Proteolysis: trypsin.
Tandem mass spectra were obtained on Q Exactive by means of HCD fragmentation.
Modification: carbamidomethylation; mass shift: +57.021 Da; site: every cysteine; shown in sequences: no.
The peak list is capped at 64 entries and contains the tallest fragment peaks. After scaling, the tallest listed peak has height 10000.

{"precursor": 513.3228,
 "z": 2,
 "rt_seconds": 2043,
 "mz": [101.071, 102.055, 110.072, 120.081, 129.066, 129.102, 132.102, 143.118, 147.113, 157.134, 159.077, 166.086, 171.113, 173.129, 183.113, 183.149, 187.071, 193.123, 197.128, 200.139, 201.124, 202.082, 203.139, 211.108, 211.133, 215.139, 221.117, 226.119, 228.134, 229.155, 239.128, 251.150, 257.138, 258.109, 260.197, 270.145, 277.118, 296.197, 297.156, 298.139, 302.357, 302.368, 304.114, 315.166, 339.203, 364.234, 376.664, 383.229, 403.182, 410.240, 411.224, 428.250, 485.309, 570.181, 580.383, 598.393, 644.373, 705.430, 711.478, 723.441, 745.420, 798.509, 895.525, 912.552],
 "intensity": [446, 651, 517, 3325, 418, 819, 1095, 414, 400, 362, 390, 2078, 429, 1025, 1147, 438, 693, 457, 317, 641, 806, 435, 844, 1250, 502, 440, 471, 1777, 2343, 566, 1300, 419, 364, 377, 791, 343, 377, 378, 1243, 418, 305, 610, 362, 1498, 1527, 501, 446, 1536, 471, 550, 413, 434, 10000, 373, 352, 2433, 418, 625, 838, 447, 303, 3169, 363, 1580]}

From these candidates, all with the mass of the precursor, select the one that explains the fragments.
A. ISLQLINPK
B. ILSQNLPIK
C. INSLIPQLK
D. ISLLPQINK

C, INSLIPQLK. Compare the matched b and y ions: 3 for A, 3 for B, 10 for C and 3 for D.

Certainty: confident
Peaks accounted for: 101.071 = immonium Q, 129.102 = y1-H2O, 147.113 = y1, 173.129 = internal-SL-CO, 183.113 = internal-SL-H2O, 200.139 = a2, 201.124 = internal-SL, 202.082 = internal-NS, 211.108 = b2-NH3, 226.119 = internal-PQ, 228.134 = b2, 260.197 = y2, 297.156 = b3-H2O, 298.139 = b3-NH3, 315.166 = b3, 339.203 = internal-IPQ, 410.240 = b4-H2O, 411.224 = b4-NH3, 428.250 = b4, 485.309 = y4, 598.393 = y5, 711.478 = y6, 798.509 = y7, 895.525 = y8-NH3, 912.552 = y8